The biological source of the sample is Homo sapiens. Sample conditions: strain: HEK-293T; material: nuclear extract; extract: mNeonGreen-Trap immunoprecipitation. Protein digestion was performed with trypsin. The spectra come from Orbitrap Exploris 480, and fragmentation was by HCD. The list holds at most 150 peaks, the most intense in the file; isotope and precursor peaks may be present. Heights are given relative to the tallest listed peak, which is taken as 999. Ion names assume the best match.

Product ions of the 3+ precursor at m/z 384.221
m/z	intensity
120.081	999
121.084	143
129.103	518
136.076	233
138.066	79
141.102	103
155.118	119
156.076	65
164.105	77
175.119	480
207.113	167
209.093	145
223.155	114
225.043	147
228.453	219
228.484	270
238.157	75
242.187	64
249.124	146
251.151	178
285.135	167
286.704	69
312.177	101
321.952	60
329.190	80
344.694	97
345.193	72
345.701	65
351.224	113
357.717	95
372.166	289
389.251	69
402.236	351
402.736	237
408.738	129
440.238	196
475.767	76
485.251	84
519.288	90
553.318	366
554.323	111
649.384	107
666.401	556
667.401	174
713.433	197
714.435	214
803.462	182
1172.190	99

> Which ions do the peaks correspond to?
- 175.12: y1 +R
- 312.18: y2 +H
- 440.24: y3 +Q
- 553.32: y4 +I
- 666.40: y5 +L
- 803.46: y6 +H
- 402.24: y6++
- 475.77: y7++ +F
- 519.29: y8++ +S
- 485.25: b4
- 649.38: y5-NH3
- 223.16: int. HL-CO
- 251.15: int. HL
- 285.14: int. FH
- 372.17: int. SFH
- 120.08: Imm-F
- 121.08: Imm-F iso1
- 402.74: y6++ iso1
- 554.32: y4 iso1
- 667.40: y5 iso1

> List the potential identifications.
LSFHLIQHR, confident